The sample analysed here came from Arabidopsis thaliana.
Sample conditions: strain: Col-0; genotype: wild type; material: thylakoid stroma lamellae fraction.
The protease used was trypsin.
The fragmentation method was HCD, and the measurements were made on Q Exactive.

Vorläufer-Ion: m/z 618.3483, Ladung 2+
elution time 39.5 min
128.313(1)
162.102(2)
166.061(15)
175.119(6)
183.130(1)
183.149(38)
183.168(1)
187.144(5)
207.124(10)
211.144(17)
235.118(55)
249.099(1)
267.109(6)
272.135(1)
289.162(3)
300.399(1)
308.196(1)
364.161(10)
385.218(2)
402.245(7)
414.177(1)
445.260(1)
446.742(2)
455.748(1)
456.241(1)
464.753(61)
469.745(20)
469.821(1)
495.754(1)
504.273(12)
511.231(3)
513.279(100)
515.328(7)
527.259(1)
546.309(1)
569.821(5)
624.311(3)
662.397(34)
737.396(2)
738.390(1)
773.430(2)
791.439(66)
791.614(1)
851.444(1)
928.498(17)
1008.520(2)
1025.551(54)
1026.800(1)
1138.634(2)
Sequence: PLPHEFILNR [0.99]
Mods: none
Molecular formula: C58H90N16O14
Monoisotopic mass: 1234.6822 Da
Explained intensity: 90%
Cleavages seen: 9 of 9
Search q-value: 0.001
Neutral mass: 1234.682 Da
Labelled peaks:
128.313(1) (n/a)
162.102(2) (n/a)
166.061(15) (n/a)
175.119(6) (y1)
183.130(1) (n/a)
183.149(38) (a2)
183.168(1) (n/a)
187.144(5) (n/a)
207.124(10) (internal PH-CO)
211.144(17) (b2)
235.118(55) (internal PH)
249.099(1) (internal HE-H2O)
267.109(6) (internal HE)
272.135(1) (y2-NH3)
289.162(3) (y2)
300.399(1) (n/a)
308.196(1) (b3)
364.161(10) (internal PHE)
385.218(2) (y3-NH3)
402.245(7) (y3)
414.177(1) (internal HEF)
445.260(1) (n/a)
446.742(2) (n/a)
455.748(1) (y7-H2O++)
456.241(1) (y7-NH3++)
464.753(61) (y7++)
469.745(20) (n/a)
469.821(1) (n/a)
495.754(1) (n/a)
504.273(12) (y8-H2O++)
511.231(3) (internal PHEF)
513.279(100) (y8++)
515.328(7) (y4)
527.259(1) (internal HEFI)
546.309(1) (n/a)
569.821(5) (y9++)
624.311(3) (internal PHEFI)
662.397(34) (y5)
737.396(2) (internal PHEFIL)
738.390(1) (n/a)
773.430(2) (y6-H2O)
791.439(66) (y6)
791.614(1) (n/a)
851.444(1) (n/a)
928.498(17) (y7)
1008.520(2) (y8-NH3)
1025.551(54) (y8)
1026.800(1) (n/a)
1138.634(2) (y9)